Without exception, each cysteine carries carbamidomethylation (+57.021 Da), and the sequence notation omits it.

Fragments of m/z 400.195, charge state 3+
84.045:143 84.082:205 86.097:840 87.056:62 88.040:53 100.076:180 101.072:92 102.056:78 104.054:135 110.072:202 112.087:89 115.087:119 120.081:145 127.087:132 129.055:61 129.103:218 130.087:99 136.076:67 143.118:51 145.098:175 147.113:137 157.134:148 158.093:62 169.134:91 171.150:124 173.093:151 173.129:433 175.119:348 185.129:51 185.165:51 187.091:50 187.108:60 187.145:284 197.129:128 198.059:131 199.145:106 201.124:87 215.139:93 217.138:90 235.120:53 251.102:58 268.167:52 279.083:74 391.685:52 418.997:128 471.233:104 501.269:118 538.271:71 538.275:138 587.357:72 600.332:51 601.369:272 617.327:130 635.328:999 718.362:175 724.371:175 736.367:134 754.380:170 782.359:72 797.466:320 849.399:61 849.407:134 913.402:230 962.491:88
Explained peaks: 84.05 [Imm-E-18], 86.10 [Imm-L/I], 102.06 [Imm-E], 104.05 [Imm-M], 110.07 [Imm-H], 112.09 [Imm-R-17], 145.10 [a2], 158.09 [y1-17], 173.09 [b2], 175.12 [y1], 268.17 [b3-18], 391.69 [y6(2+)], 538.28 [y4], 635.33 [y5], 718.36 [y6-64], 782.36 [y6], 849.41 [y7-64], 913.40 [y7], 962.49 [y8-64]
Matches:
* ATIMM(+15.99)PHPER (confident)
Mods: oxidation on M5 | Calculated monoisotopic mass: 1197.5634 Da | Explained intensity: 43% | Measured neutral mass: 1197.563 Da | Residues whose order the peaks leave open: A1-T2, H7-E9

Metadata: Sample source (organism): Enterobacter cloacae. Conditions of this sample: strain: ATCC 23355; material: cell lysate; extract: streptavidin enrichment of click-labelled proteins. Digestion of the proteins employed trypsin. Run on Q Exactive Plus. Where isotope peaks gave a fragment's charge, it was converted to its singly charged m/z.